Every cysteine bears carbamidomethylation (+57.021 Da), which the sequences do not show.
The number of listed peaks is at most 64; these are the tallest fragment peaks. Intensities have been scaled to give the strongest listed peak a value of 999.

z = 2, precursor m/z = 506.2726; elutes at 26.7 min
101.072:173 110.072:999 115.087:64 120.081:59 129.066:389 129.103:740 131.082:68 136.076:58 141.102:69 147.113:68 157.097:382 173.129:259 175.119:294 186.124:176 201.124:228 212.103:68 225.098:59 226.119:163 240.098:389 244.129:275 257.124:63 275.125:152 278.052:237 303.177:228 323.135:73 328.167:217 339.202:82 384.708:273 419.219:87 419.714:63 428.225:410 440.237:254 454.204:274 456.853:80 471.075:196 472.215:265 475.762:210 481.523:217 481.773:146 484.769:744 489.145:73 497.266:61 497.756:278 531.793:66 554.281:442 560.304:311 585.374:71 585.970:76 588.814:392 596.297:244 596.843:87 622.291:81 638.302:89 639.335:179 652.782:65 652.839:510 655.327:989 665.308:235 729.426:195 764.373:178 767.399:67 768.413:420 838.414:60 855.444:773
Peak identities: {"175.119": "y1", "303.177": "y2", "440.237": "y3", "554.281": "y4", "655.327": "y5", "328.167": "y5^2", "768.413": "y6", "384.708": "y6^2", "855.444": "y7", "428.225": "y7^2", "157.097": "b1", "244.129": "b2", "419.219": "b7^2", "638.302": "y5-17", "838.414": "y7-17", "419.714": "y7-17^2", "226.119": "b2-18", "339.202": "b3-18", "129.103": "a1", "497.266": "precursor-18^2", "497.756": "precursor-17^2", "173.129": "int(SL-28)", "201.124": "int(SL)", "101.072": "Imm-Q", "110.072": "Imm-H"}
Suggested sequence: [+43.0058]-LSLTNHQR (confident, 99%)
Mods: carbamylation on the N-terminus | Molecular formula: C41H70N16O14 | Monoisotopic mass: 1010.5257 Da | Mass error: +4.8 ppm | Matched intensity: 54% | Stretches of unproven order: none

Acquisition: The sample under study is from Homo sapiens. Sample conditions: strain: U2OS; material: cells; method: Q Exactive HF; fraction: F4. Peptides were generated by digestion with trypsin. The technique used to fragment the peptides was HCD.